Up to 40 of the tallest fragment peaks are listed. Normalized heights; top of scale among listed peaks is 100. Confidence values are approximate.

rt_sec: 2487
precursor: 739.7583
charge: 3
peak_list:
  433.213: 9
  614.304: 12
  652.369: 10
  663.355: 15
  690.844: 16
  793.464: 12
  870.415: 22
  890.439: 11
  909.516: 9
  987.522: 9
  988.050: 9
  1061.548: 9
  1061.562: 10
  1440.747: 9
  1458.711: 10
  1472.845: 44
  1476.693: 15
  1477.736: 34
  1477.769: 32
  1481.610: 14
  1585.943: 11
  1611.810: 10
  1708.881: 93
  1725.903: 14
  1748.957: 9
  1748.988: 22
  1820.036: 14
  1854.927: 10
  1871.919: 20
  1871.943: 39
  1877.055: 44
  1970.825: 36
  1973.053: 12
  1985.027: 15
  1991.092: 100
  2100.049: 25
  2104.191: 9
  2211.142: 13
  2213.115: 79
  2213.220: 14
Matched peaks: {"1061.562": "y9", "1472.845": "y13", "1585.943": "y14 +I", "793.464": "y14++", "1748.988": "y15 +Y", "1820.036": "y16 +A", "1877.055": "y17 +G", "1991.092": "y18 +N", "2104.191": "y19 +I", "987.522": "y18-NH3++"}
Sequence: LINGAYIGILKSNDQ(deam)TIVRK - tentative; or LINGAYIGILKSN(deam)DQTIVRK - speculative; or LINGAYIGILKSNDQTIVR(cit)K - speculative
The peaks do not settle the modification site.
Neutral mass: 2216.253 Da

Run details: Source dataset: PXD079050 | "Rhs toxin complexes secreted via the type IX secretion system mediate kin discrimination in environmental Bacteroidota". Source species: Chryseobacterium nematophagum. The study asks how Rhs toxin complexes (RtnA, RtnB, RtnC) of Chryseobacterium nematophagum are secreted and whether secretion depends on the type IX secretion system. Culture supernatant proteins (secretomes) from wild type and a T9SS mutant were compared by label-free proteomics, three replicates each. Conditions of this sample: material: culture supernatant (secreted proteins); genotype: wild type; time: overnight culture; extract: TCA precipitation. The protein sample was treated with trypsin for digestion. These spectra were measured on timsTOF HT.